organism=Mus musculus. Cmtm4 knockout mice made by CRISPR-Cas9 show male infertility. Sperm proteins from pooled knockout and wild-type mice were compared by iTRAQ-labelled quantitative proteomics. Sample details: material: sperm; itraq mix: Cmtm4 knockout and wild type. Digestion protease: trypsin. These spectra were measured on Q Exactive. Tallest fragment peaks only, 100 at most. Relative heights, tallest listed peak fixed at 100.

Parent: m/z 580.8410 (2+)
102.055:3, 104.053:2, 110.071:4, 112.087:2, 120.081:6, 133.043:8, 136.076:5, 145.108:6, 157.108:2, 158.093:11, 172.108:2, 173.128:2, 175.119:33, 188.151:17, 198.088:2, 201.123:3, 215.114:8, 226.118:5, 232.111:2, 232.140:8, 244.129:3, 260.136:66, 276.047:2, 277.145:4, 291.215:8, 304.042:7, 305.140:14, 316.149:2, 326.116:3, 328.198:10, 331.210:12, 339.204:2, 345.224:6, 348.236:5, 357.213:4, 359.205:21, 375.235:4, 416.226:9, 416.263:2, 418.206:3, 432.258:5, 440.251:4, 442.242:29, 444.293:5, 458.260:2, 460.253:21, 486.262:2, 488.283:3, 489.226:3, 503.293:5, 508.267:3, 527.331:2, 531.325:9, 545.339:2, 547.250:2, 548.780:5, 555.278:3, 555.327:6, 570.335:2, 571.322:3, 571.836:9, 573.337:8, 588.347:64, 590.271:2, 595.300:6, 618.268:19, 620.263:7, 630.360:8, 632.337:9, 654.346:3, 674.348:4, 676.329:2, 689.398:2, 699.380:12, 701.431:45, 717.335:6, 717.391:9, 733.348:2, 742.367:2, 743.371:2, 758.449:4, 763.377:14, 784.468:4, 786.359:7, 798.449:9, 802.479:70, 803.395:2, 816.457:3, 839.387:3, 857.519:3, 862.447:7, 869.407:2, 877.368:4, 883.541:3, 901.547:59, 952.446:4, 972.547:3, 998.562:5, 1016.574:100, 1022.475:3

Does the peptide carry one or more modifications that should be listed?
Yes. Modification entry: an iTRAQ 4-plex tag on the N-terminus.

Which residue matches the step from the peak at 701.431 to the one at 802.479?
The match is threonine (T): gap 101.048, residue mass 101.048.

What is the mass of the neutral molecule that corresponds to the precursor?
From (m/z − 1.00728) × 2 we get 1159.667 Da.

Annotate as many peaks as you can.
y8+ (802.479) | b1+ (260.136) | y6+ (588.347) | y9+ (901.547) | y7+ (701.431) | y1+ (175.119) | b3-H2O+ (442.242) | b2+ (359.205) | b3+ (460.253) | a2+ (331.210) | b6-H2O+ (699.380) | y1-NH3+ (158.093) | y3-NH3+ (328.198) | y5+ (531.325) | b7-H2O+ (798.449) | b6+ (717.391) | precursor-H2O++ (571.836) | b5+ (630.360) | y2-NH3+ (215.114) | b4+ (573.337) | y2+ (232.140) | whole tag (145.108) | b4-H2O+ (555.327) | y3+ (345.224) | int. GSV-H2O (226.118) | a3+ (432.258) | y4+ (444.293) | y8-H2O+ (784.468) | int. LGSV (357.213) | y6-NH3+ (571.322) | b7+ (816.457) | y9-H2O+ (883.541) | int. VT (201.123) | int. GSV (244.129) | immonium R-NH3 (112.087) | a4+ (545.339) | y6-H2O+ (570.335) | a6+ (689.398) | int. VT-CO (173.128) | y1-H2O+ (157.108)

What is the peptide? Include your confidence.
[iTRAQ4plex]-DVTLGSVLGR
Confidence: very high, 99%

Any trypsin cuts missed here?
Missed sites: 0.

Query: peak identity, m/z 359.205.
The m/z 359.205 peak is b2+, meaning the first 2 residues (DV), charge 1+.